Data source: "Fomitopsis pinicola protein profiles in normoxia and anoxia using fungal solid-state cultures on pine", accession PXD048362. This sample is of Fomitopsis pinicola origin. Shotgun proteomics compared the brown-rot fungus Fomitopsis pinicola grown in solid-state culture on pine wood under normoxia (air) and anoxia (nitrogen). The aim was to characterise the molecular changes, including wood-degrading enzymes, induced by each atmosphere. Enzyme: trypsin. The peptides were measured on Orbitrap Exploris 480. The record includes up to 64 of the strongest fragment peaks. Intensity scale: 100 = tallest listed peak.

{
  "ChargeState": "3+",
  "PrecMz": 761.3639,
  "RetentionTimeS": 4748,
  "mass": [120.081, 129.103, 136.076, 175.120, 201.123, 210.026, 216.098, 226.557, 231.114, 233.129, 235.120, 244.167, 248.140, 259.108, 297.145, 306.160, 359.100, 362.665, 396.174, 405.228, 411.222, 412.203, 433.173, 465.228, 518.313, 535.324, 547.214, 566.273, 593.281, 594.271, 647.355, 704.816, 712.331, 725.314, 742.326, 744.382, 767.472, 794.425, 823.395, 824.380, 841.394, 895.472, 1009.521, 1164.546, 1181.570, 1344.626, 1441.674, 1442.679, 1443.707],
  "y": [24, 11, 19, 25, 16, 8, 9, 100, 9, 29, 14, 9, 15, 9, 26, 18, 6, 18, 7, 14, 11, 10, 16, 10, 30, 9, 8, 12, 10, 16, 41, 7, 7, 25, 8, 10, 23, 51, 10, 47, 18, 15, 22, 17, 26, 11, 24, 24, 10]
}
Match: QFTPHMVPYGDNTFELVMR
Estimated confidence: confident, 99%
Backbone bonds with an ion: 12 of 18
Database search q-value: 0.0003
Observed mass: 2281.070 Da
Order not shown by the fragments: Q1-M6, G10-D11
Peak identities: y1 = 175.120; y2 = 306.160; y3 = 405.228; y4 = 518.313; y5 = 647.355; y6 = 794.425; y7 = 895.472; y8 = 1009.521; y10 = 1181.570; y11 = 1344.626; y12 = 1441.674; b6 = 742.326; b7 = 841.394; y10-NH3 = 1164.546; y12-H2O++ = 712.331; b2-NH3 = 259.108; b5-H2O = 593.281; b5-NH3 = 594.271; b5-H2O++ = 297.145; b6-NH3 = 725.314; b6-H2O++ = 362.665; b7-H2O = 823.395; b7-NH3 = 824.380; b7-H2O++ = 412.203; a2 = 248.140; internal NT = 216.098; internal PH = 235.120; internal PYGD = 433.173; internal PHMV = 465.228; internal PYGDN = 547.214; F immonium = 120.081; Y immonium = 136.076; y12 13C = 1442.679